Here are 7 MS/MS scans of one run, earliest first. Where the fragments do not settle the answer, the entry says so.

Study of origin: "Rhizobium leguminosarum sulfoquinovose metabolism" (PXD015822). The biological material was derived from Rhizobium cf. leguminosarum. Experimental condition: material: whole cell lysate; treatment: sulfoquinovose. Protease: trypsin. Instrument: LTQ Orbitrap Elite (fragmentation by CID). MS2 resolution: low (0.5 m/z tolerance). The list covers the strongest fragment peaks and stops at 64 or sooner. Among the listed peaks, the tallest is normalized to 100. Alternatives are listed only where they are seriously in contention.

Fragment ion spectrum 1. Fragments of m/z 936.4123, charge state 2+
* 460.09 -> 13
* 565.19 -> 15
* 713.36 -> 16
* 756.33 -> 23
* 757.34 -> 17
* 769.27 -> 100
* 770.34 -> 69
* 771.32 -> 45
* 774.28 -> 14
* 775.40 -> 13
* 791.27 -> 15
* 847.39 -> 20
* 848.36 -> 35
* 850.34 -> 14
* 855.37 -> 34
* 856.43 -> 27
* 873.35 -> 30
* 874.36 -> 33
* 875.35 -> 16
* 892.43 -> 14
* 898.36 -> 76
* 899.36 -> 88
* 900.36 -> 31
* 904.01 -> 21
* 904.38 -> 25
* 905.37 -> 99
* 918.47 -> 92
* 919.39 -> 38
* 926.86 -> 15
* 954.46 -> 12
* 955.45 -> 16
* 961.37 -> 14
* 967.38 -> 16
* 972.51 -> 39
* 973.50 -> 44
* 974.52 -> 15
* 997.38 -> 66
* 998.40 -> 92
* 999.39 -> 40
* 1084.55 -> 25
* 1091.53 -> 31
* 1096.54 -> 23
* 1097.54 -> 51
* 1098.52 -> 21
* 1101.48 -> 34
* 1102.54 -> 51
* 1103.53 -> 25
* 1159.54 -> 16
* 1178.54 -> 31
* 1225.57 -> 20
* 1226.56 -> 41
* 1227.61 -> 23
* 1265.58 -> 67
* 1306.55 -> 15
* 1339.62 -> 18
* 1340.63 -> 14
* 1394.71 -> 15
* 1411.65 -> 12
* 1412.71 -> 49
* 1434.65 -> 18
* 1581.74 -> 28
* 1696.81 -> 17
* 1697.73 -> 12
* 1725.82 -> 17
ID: DNMVFSSWGGTTQDAQK, probability 99%
Elemental formula: C79H118N22O29S
Calculated monoisotopic mass: 1870.8156 Da
Matched intensity: 21%
Observed mass: 1870.810 Da
Peaks accounted for:
791.27,y7
848.36,y8 +G
905.37,y9 +G
1091.53,y10 +W
1178.54,y11 +S
1265.58,y12 +S
1412.71,y13 +F
756.33,y14++ +V
460.09,b4
967.38,b8
1411.65,b13
1725.82,b16 +DAQ
774.28,y7-NH3
1394.71,y13-H2O or b13-NH3

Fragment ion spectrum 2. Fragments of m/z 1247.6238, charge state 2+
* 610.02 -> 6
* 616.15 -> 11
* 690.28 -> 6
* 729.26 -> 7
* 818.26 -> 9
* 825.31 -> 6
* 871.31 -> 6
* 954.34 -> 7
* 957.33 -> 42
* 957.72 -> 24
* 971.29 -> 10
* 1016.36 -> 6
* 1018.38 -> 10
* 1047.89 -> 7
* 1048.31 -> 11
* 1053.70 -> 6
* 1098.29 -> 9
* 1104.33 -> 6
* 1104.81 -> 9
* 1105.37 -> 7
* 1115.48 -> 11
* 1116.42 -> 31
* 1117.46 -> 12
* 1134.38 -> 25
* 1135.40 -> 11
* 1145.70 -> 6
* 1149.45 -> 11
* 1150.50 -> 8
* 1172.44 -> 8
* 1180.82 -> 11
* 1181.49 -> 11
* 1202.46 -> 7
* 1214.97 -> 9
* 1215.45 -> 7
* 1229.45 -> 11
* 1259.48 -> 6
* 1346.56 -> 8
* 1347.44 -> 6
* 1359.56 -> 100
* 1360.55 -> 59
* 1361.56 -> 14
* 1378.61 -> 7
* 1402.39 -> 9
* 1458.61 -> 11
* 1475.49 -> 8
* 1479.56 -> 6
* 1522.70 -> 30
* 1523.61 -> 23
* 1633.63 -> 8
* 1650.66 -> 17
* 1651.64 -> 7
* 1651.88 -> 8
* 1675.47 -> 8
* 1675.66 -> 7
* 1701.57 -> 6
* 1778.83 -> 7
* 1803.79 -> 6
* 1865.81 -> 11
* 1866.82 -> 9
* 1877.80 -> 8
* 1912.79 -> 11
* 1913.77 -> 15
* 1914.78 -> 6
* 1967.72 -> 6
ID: EGVIGATSQQYPLMM[+15.9949]AALGVEAIK as its M+1 isotope, probability 90%
Elemental formula: C109H181N27O35S2
Calculated monoisotopic mass: 2492.2655 Da
Matched intensity: 59%
Observed mass: 2493.233 Da (M+1 peak)
Peaks accounted for:
616.15,y6
729.26,y7 +L
871.31,y9 +AA
1018.38,y10 +M[+15.9949]
1149.45,y11 +M
1359.56,y13 +PL
1522.70,y14 +Y
1650.66,y15 +Q
1778.83,y16 +Q
1865.81,y17 +S
1047.89,y20++ +GAT
1104.33,y21++ +I
971.29,b10
1134.38,b11 +Y
1475.49,b14 +PLM
1877.80,b18
1633.63,y15-NH3
610.02,b7-H2O
825.31,b9-H2O
954.34,b10-NH3
1116.42,b11-H2O
1458.61,b14-NH3
1675.66,b16-H2O
1117.46,b11-H2O isotope
1135.40,b11 isotope
1150.50,y11 isotope
1360.55,y13 isotope
1523.61,y14 isotope
1651.64,y15 isotope
1866.82,y17 isotope

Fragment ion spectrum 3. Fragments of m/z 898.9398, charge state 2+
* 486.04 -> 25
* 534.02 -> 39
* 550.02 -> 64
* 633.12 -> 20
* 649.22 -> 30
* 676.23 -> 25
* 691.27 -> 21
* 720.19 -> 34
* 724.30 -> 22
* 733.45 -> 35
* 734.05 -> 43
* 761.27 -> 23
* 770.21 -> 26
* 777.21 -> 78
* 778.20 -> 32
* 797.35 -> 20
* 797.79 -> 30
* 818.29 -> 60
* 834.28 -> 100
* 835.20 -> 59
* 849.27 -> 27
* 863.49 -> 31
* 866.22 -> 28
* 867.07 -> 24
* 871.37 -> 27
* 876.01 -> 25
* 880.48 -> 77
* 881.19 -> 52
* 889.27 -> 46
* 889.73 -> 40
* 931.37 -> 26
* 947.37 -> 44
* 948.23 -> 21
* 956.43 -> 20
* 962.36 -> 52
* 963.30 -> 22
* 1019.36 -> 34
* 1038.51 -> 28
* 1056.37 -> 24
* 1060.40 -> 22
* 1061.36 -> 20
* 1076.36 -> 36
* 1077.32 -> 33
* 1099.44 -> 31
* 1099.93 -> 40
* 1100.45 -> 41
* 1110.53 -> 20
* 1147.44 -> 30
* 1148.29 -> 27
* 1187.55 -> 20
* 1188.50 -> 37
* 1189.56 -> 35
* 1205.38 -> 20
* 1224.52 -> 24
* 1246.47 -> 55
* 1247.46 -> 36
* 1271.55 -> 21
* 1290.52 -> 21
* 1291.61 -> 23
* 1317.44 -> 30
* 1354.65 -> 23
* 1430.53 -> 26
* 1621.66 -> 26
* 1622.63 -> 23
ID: MAFLEQELGGAVDLM[+15.9949]R as its M+1 isotope, probability 99%
Elemental formula: C77H126N20O25S2
Calculated monoisotopic mass: 1794.8644 Da
Matched intensity: 42%
Observed mass: 1795.865 Da (M+1 peak)
Peaks accounted for:
550.02,y4
649.22,y5 +V
777.21,y7 +GA
834.28,y8 +G
947.37,y9 +L
1076.36,y10 +E
797.79,y14++
849.27,b7
962.36,b8 +L
1019.36,b9 +G
1147.44,b11 +GA
1246.47,b12 +V
1621.66,b15 +DLM[+15.9949]
720.19,y6 or b6
889.27,precursor-H2O++
778.20,y7 isotope
835.20,y8 isotope
948.23,y9 isotope
963.30,b8 isotope
1148.29,b11 isotope
1247.46,b12 isotope
1622.63,b15 isotope

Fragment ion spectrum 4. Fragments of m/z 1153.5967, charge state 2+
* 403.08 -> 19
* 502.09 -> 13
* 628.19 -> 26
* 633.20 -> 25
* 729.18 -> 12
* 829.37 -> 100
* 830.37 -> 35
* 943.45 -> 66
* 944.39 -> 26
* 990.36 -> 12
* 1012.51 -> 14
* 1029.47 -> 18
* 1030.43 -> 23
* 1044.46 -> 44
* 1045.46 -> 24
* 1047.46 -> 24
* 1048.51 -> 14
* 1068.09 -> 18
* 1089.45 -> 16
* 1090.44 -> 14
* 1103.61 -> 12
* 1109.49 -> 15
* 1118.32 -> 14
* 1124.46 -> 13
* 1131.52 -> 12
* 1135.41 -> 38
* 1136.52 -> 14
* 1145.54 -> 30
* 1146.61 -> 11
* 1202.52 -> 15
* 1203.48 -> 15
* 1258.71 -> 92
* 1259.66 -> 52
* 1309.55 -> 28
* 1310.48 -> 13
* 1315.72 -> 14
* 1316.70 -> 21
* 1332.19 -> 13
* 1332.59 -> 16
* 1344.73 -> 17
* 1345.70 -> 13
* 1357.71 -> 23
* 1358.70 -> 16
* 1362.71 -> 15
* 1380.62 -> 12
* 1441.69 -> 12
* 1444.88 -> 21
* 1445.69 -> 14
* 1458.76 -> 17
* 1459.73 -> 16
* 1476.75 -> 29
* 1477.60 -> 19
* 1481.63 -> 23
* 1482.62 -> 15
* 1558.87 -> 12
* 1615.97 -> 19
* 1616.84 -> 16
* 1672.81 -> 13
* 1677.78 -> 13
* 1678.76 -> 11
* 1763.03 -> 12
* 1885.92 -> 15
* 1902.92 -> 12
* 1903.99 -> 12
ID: GILSGDFGNSVLTTNPVMVDIR as its M+1 isotope, probability 99%
Elemental formula: C100H165N27O33S
Calculated monoisotopic mass: 2304.1784 Da
Matched intensity: 70%
Observed mass: 2305.179 Da (M+1 peak)
Peaks accounted for:
403.08,y3 +DIR
502.09,y4 +V
633.20,y5 +M
829.37,y7 +PV
943.45,y8 +N
1044.46,y9 +T
1145.54,y10 +T
1258.71,y11 +L
1357.71,y12 +V
1444.88,y13 +S
1558.87,y14 +N
1615.97,y15 +G
1763.03,y16 +F
1068.09,y20++
1124.46,y21++ +I
1047.46,b11
1362.71,b14 +LTT
1476.75,b15 +N
1672.81,b17 +PV
1902.92,b19 +MV
729.18,b8-H2O
1029.47,b11-H2O
1030.43,b11-NH3
1344.73,b14-H2O
1458.76,b15-H2O
1885.92,b19-NH3
830.37,y7 isotope
944.39,y8 isotope
1045.46,y9 isotope
1048.51,b11 isotope
1146.61,y10 isotope
1259.66,y11 isotope
1345.70,b14-H2O isotope
1358.70,y12 isotope
1445.69,y13 isotope
1459.73,b15-H2O isotope
1477.60,b15 isotope
1616.84,y15 isotope
1903.99,b19 isotope

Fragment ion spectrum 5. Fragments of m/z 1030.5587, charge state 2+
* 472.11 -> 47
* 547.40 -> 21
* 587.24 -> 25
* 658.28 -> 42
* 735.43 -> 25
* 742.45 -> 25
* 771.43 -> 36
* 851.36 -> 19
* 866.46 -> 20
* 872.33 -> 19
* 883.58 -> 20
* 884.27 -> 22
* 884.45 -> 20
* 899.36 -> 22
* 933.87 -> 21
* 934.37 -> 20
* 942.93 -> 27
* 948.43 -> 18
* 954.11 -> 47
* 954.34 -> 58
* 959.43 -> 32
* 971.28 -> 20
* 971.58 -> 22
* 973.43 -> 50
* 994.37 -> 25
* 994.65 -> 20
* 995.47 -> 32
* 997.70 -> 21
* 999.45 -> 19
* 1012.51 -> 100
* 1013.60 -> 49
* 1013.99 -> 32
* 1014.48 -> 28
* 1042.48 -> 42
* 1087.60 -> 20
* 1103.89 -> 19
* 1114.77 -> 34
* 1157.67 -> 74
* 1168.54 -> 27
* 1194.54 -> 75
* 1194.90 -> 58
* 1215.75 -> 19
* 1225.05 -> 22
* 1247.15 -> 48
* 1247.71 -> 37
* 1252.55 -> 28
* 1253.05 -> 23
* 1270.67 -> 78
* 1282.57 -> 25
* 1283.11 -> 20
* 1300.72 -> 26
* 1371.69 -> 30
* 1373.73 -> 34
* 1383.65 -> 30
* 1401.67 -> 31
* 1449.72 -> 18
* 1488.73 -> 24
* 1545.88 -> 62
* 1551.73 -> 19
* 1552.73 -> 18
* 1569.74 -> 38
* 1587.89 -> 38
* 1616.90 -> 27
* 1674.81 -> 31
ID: LSSIDTATLDASLLWSPIR as its M+1 isotope, probability 99%
Elemental formula: C92H151N23O30
Calculated monoisotopic mass: 2058.0997 Da
Matched intensity: 31%
Observed mass: 2059.103 Da (M+1 peak)
Peaks accounted for:
472.11,y4
658.28,y5 +W
771.43,y6 +L
971.58,y8 +SL
1042.48,y9 +A
1157.67,y10 +D
1270.67,y11 +L
1371.69,y12 +T
973.43,y18++
1401.67,b14
1587.89,b15 +W
1674.81,b16 +S
866.46,y7-H2O
999.45,b10-H2O
1383.65,b14-H2O
1569.74,b15-H2O
884.45,y7 or b9-H2O

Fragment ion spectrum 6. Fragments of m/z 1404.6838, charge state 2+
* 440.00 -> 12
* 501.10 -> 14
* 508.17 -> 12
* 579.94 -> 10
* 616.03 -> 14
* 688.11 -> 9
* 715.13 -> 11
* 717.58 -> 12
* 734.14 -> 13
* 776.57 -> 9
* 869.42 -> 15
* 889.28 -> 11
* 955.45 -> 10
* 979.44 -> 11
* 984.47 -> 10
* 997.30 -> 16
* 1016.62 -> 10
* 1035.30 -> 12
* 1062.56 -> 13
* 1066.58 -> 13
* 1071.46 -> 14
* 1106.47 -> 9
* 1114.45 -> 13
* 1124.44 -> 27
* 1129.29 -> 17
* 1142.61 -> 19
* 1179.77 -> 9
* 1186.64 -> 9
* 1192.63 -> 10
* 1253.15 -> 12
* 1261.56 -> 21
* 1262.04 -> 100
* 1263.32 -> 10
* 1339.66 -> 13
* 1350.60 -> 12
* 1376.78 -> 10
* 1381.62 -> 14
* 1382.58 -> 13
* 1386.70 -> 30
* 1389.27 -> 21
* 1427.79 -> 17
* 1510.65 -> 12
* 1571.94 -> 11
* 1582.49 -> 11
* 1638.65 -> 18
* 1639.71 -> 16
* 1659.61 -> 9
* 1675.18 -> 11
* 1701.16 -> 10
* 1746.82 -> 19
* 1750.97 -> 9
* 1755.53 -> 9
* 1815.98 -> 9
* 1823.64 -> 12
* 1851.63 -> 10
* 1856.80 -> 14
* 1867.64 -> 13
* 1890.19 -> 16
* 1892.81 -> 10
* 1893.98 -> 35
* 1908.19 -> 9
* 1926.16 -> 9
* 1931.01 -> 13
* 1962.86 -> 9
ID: LTAPGIPDIYQ[+0.9840]GAEGFDFSLVDPDNR, probability 60%; LTAPGIPDIYQGAEGFDFSLVDPDNR as its M+1 isotope, probability 30%
The extra dalton could be deamidation or an isotope peak.
Observed mass: 2807.353 Da
Peaks accounted for, taking the likeliest candidate:
501.10,y4
616.03,y5 +D
715.13,y6 +V
1062.56,y9 +FSL
1381.62,y12 +GFD
1510.65,y13 +E
1638.65,y15 +GA
1931.01,y17 +YQ[+0.9840]
1262.04,y23++
440.00,b5
1427.79,b14
1746.82,b17 +GFD
1893.98,b18 +F
1962.86,b19-H2O
1142.61,a11
1382.58,y12 isotope
1639.71,y15 isotope

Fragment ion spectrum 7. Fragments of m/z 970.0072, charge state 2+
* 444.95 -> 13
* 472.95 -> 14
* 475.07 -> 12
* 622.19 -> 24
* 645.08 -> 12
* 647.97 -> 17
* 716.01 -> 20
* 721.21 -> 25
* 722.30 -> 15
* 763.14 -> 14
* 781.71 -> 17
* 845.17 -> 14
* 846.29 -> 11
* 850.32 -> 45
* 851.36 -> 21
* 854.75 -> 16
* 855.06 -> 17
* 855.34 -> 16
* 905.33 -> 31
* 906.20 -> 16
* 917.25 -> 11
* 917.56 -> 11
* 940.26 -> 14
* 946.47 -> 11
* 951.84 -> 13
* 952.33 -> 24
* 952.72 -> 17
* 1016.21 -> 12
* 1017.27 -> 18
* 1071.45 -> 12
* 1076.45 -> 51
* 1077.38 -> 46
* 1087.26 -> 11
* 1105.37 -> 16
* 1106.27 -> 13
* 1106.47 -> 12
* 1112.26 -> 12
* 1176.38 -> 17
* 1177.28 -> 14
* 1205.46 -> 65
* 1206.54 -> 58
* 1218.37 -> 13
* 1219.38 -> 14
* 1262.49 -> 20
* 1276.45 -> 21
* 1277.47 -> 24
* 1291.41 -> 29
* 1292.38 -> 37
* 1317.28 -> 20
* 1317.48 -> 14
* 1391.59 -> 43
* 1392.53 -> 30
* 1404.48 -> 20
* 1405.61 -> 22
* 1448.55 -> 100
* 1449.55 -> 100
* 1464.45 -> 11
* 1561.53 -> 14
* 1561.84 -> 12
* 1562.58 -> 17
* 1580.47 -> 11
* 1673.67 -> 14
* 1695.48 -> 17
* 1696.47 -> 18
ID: ETFIGN[+0.9840]AEILEVFNITK, probability 95%
Elemental formula: C89H139N19O29
Calculated monoisotopic mass: 1937.9986 Da
Matched intensity: 52%
Observed mass: 1938.000 Da
Peaks accounted for:
475.07,y4
622.19,y5 +F
721.21,y6 +V
850.32,y7 +E
1076.45,y9 +IL
1205.46,y10 +E
1276.45,y11 +A
1391.59,y12 +N[+0.9840]
1448.55,y13 +G
855.06,y15++ +FI
905.33,y16++ +T
1218.37,b11
1317.48,b12 +V
1464.45,b13 +F
645.08,b6-H2O
845.17,b8-H2O
1673.67,b15-H2O
1561.53,b14-NH3 or y14
722.30,y6 isotope
851.36,y7 isotope
1206.54,y10 isotope
1392.53,y12 isotope
1449.55,y13 isotope